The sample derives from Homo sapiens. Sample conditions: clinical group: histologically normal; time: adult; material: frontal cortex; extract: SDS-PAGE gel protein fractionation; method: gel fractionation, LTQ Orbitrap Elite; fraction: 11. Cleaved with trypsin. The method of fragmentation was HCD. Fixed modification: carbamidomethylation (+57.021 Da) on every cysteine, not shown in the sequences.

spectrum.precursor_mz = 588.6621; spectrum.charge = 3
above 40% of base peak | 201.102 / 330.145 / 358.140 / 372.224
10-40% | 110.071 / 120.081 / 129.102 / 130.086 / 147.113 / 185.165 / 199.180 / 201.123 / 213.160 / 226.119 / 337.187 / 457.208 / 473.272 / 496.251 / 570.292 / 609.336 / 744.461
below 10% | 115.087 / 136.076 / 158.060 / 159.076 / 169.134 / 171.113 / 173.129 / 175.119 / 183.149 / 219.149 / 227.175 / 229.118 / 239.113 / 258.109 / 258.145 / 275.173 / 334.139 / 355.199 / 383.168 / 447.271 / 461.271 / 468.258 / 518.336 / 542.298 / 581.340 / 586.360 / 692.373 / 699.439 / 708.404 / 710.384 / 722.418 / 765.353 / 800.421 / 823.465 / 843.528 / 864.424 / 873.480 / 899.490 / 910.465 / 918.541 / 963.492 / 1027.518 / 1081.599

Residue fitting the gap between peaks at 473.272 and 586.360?
Observed difference: 113.088. Matching residue: leucine or isoleucine (L/I). Residue mass: 113.084.

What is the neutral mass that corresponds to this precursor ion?
By the relation M = (m/z − 1.00728) × 3, M is 1762.964 Da.

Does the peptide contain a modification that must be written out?
Yes, acetylation on the N-terminus.

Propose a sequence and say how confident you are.
(ac)-WEVLIGSTHILTPQK, probability 0.99

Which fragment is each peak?
110.071  imm. H
129.102  y1-H2O
130.086  y1-NH3
147.113  y1
171.113  internal IG
185.165  internal VL-CO
199.180  internal LI-CO
201.102  a1
201.123  internal EV-CO
213.160  internal VL
226.119  internal PQ
227.175  internal LI
229.118  internal EV
239.113  internal TH
258.145  y2-NH3
275.173  y2
330.145  a2
355.199  y3-NH3
358.140  b2
372.224  y3
383.168  internal GSTH
457.208  b3
473.272  y4
542.298  a4
570.292  b4
586.360  y5
699.439  y6
910.465  b8-H2O
1081.599  y10

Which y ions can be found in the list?
y1, y2, y3, y4, y5, y6 and y10.

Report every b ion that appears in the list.
b2, b3 and b4.